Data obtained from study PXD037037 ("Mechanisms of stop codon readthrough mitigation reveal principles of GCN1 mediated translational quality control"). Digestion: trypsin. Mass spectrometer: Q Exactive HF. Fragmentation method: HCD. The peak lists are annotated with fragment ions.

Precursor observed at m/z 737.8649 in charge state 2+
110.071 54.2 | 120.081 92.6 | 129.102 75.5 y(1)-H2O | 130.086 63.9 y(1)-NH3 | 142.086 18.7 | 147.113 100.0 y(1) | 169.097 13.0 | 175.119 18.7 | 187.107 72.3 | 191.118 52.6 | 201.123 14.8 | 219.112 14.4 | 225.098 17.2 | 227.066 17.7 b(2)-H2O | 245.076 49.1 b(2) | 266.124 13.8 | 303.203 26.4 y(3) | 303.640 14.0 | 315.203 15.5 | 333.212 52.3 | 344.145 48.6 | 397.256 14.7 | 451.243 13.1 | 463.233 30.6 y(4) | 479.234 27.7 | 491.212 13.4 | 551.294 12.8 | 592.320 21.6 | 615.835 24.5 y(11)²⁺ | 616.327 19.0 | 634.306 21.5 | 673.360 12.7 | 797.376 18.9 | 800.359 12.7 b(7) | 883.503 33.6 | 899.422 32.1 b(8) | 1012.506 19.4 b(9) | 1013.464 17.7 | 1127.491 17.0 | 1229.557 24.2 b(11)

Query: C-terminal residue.
Lysine, written K.

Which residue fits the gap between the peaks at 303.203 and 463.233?
A residue mass of 160.031, that of cysteine (C) with carbamidomethylation, matches the observed gap of 160.030.

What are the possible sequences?
EDERGNVVLC[+57.0215]GVK - 99%

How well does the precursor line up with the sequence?
Error in ppm: -6.3 (calculated m/z 737.8696).

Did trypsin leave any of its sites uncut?
Cleavage was missed after R4, for a total of 1.